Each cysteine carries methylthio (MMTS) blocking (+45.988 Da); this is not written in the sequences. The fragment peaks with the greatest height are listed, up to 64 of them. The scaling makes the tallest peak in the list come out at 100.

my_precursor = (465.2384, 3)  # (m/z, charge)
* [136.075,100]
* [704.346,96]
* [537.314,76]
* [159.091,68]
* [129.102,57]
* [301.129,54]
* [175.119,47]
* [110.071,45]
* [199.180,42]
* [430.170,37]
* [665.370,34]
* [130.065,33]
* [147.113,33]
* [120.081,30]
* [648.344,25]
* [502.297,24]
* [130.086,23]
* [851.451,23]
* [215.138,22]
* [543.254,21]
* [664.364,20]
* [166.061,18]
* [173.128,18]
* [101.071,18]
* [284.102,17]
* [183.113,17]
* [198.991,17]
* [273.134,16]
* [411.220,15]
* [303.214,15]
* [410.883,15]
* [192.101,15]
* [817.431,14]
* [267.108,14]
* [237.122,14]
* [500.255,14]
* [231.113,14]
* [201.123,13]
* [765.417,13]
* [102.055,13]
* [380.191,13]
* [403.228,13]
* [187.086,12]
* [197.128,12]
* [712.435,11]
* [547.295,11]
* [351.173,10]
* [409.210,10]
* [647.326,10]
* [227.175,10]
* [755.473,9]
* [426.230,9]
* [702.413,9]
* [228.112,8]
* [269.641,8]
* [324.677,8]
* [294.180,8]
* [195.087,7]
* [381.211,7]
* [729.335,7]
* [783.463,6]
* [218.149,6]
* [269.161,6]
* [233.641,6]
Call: YHEIWQAYKR (prob. 99%)
PTMs: none
Elemental formula: C66H92N18O16
Calculated monoisotopic mass: 1392.6939 Da
Precursor error: -0.4 ppm
Matched intensity: 49%
Protein match: Ribonucleoside-diphosphate reductase small chain 1 (RNR2, P09938)
Organism: Saccharomyces cerevisiae
Stretches of unproven order: none
Peak annotations: 101.07 -> imm Q; 102.06 -> imm E; 110.07 -> imm H; 136.08 -> imm Y; 159.09 -> imm W; 175.12 -> y(1); 233.64 -> y(3)(2+); 267.11 -> int(HE); 269.16 -> y(4)(2+); 273.13 -> a(2); 301.13 -> b(2); 303.21 -> y(2); 324.68 -> y(5)-NH3(2+); 380.19 -> int(HEI); 410.88 -> y(9)(3+); 411.22 -> y(9)(3+) 13C; 426.23 -> y(6)(2+); 430.17 -> b(3); 537.31 -> y(4); 543.25 -> b(4); 547.30 -> y(8)(2+); 648.34 -> y(5)-NH3; 665.37 -> y(5); 729.34 -> b(5); 851.45 -> y(6)

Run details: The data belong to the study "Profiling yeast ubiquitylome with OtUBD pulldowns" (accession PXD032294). Biological source: Saccharomyces cerevisiae. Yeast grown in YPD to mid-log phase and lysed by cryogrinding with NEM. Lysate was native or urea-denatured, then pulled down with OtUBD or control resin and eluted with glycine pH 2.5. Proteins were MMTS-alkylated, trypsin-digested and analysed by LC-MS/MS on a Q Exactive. Recorded for this sample: material: whole cell lysate, affinity pulldown eluate; medium: YPD; time: mid-exponential phase. Peptides were produced with trypsin as the protease. These spectra were measured on Q Exactive.